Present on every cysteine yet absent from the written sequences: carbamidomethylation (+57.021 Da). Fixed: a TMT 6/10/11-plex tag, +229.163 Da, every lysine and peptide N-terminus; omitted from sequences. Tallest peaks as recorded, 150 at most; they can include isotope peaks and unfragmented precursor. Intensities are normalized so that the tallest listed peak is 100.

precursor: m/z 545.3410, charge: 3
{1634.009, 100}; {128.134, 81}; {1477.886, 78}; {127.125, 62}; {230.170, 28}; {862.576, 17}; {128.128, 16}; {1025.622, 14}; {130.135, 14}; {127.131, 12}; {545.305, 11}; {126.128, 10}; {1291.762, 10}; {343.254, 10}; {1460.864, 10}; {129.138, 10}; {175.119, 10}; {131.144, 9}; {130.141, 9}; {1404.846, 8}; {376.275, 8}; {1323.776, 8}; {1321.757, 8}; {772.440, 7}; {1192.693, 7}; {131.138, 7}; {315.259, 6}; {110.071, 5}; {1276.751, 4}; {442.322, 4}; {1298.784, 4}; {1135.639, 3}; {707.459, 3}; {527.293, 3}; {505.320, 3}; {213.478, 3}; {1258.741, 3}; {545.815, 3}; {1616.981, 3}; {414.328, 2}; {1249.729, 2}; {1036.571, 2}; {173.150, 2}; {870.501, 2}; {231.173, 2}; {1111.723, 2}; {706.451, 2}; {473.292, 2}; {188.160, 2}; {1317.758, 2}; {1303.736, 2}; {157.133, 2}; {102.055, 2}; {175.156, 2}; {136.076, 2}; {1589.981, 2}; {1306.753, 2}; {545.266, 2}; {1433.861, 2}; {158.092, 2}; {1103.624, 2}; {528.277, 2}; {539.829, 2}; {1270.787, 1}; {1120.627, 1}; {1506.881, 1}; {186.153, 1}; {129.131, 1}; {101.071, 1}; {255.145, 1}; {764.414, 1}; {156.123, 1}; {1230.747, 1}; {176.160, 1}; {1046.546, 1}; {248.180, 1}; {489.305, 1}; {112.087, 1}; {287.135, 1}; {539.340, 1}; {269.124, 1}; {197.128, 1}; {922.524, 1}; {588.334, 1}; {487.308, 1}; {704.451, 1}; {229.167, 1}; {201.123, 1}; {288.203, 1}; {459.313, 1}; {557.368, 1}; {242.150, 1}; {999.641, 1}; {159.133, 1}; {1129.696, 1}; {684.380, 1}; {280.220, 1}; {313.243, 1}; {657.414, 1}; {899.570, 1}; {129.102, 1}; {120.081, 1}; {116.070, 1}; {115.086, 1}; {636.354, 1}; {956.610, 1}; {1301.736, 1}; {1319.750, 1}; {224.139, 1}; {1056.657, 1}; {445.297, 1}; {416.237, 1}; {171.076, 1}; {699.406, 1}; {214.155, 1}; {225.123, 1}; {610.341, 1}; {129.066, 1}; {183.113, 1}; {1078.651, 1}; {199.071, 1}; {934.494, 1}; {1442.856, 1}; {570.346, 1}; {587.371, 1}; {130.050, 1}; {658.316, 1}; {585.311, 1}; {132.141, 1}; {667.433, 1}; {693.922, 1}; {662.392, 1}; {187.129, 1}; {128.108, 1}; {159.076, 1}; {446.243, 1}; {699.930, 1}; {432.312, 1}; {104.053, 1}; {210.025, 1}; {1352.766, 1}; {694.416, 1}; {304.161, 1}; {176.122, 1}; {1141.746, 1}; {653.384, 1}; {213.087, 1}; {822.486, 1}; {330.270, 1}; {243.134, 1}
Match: LVNTDKEK
P(correct): 0.99
Modifications: only the fixed ones
Molecular formula: C64[13C]12H131N14[15N]3O21
Cleavages seen: 7 of 7
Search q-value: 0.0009
Species: Homo sapiens
Precursor neutral mass: 1633.001 Da
Order not fixed by the main ion series: none
Assignments: 102.055: imm. E; 126.128: tag reporter; 127.125: tag reporter; 127.131: tag reporter; 128.128: tag reporter; 128.134: tag reporter; 129.131: tag reporter; 129.138: tag reporter; 130.135: tag reporter; 130.141: tag reporter; 131.138: tag reporter; 131.144: tag reporter; 132.141: tag reporter+i; 230.170: tag ion; 231.173: tag ion+i; 315.259: a1; 343.254: b1; 376.275: y1; 414.328: a2; 442.322: b2; 487.308: y2-18; 489.305: y4^2; 505.320: y2; 539.340: parent-18^3; 539.829: y5^2; 588.334: y6-17^2; 657.414: b4; 772.440: b5; 862.576: y3; 1078.651: y5; 1129.696: b6; 1192.693: y6; 1230.747: a7; 1258.741: b7; 1291.762: y7; 1634.009: parent

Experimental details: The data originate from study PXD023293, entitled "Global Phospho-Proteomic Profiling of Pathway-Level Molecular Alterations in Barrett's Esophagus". This one is from Homo sapiens. The sample: material: esophageal biopsy; multiplexed: Barrett's esophagus, paired adjacent normal and non-Barrett's control biopsies. The peptides result from digestion with trypsin. Instrument: Q Exactive HF-X. The software merged each recognised isotope cluster into one peak at charge 1.